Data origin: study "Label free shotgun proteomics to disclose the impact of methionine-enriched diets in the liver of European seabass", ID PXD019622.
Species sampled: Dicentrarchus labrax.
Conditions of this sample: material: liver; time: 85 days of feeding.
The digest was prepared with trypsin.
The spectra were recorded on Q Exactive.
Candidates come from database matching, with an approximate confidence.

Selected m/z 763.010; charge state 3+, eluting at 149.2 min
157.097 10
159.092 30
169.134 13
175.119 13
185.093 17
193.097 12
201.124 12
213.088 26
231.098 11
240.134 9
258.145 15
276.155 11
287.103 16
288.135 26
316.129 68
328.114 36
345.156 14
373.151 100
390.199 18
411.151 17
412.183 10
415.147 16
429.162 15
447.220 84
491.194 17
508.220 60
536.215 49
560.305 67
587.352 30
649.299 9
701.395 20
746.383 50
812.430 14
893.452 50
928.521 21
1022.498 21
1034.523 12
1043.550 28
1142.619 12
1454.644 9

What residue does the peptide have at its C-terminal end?
Lysine, K.

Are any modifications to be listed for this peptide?
Yes; cyclisation to pyroglutamate on the N-terminus.

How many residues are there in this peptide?
It contains 20 residues.

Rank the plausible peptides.
(-17.03)-QGFGYLSPDDTTEFWLGNEK [99%]

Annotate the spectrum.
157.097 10 int SP-CO
159.092 30 W immonium
169.134 13 ?
175.119 13 ?
185.093 17 int SP
193.097 12 ?
201.124 12 int LS
213.088 26 int PD
231.098 11 int TE
240.134 9 ?
258.145 15 y2-H2O
276.155 11 y2
287.103 16 ?
288.135 26 a3
316.129 68 b3
328.114 36 int PDD
345.156 14 a4
373.151 100 b4
390.199 18 y3
411.151 17 ?
412.183 10 ?
415.147 16 int SPDD
429.162 15 int PDDT
447.220 84 y4
491.194 17 ?
508.220 60 a5
536.215 49 b5
560.305 67 y5
587.352 30 ?
649.299 9 b6
701.395 20 ?
746.383 50 y6
812.430 14 ?
893.452 50 y7
928.521 21 ?
1022.498 21 y8
1034.523 12 ?
1043.550 28 ?
1142.619 12 ?
1454.644 9 y12

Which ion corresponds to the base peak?
m/z 373.151 is assigned as b4, that is, the first 4 residues (QGFG), charge 1+.